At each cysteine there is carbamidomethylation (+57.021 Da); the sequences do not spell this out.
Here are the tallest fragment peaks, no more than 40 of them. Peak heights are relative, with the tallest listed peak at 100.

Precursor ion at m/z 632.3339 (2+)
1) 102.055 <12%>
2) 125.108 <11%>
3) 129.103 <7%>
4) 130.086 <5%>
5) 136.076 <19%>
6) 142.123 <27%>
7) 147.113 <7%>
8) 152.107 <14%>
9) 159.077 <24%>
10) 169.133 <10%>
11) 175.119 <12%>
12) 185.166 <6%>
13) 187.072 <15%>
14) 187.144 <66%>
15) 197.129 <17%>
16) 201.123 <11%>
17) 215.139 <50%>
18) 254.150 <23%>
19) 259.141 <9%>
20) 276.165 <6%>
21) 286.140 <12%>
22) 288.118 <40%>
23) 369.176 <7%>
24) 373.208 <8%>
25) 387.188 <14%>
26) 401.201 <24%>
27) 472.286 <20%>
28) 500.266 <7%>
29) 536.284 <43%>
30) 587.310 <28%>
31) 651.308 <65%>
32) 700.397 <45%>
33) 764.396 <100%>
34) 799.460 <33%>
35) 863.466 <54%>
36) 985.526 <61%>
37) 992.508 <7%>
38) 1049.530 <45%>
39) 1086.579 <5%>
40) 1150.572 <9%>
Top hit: LTGEVLDIM(+15.99)TR
Chance of being right: 99%
Modified residues: oxidation on M9
Chemical formula: C53H94N14O19S
Theoretical neutral mass: 1262.6540 Da
Share of listed intensity explained: 87%
Backbone bonds with an ion: 9 of 10
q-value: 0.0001
Taxon: Danio rerio
Precursor neutral mass: 1262.653 Da
Order not fixed by the main ion series: I8-M9
Fragment matches:
1) 102.055 <12%> "immonium E"
2) 125.108 <11%> "unassigned"
3) 129.103 <7%> "unassigned"
4) 130.086 <5%> "unassigned"
5) 136.076 <19%> "unassigned"
6) 142.123 <27%> "unassigned"
7) 147.113 <7%> "unassigned"
8) 152.107 <14%> "unassigned"
9) 159.077 <24%> "TG internal"
10) 169.133 <10%> "unassigned"
11) 175.119 <12%> "y1"
12) 185.166 <6%> "unassigned"
13) 187.072 <15%> "GE internal"
14) 187.144 <66%> "a2"
15) 197.129 <17%> "b2-H2O"
16) 201.123 <11%> "unassigned"
17) 215.139 <50%> "b2"
18) 254.150 <23%> "b3-H2O"
19) 259.141 <9%> "y2-NH3"
20) 276.165 <6%> "y2"
21) 286.140 <12%> "GEV internal"
22) 288.118 <40%> "TGE internal"
23) 369.176 <7%> "unassigned"
24) 373.208 <8%> "a4"
25) 387.188 <14%> "TGEV internal"
26) 401.201 <24%> "b4"
27) 472.286 <20%> "y4-CH4SO"
28) 500.266 <7%> "b5"
29) 536.284 <43%> "y4"
30) 587.310 <28%> "y5-CH4SO"
31) 651.308 <65%> "y5"
32) 700.397 <45%> "y6-CH4SO"
33) 764.396 <100%> "y6"
34) 799.460 <33%> "y7-CH4SO"
35) 863.466 <54%> "y7"
36) 985.526 <61%> "y9-CH4SO"
37) 992.508 <7%> "y8"
38) 1049.530 <45%> "y9"
39) 1086.579 <5%> "y10-CH4SO"
40) 1150.572 <9%> "y10"

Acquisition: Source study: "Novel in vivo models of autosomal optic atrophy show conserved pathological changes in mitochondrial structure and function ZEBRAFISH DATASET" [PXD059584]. organism=Danio rerio. Conditions of this sample: material: larval heads. The protein sample was treated with trypsin for digestion. Acquisition instrument: Q Exactive. Fragment peaks have been charge-reduced to 1+ wherever their charge could be determined.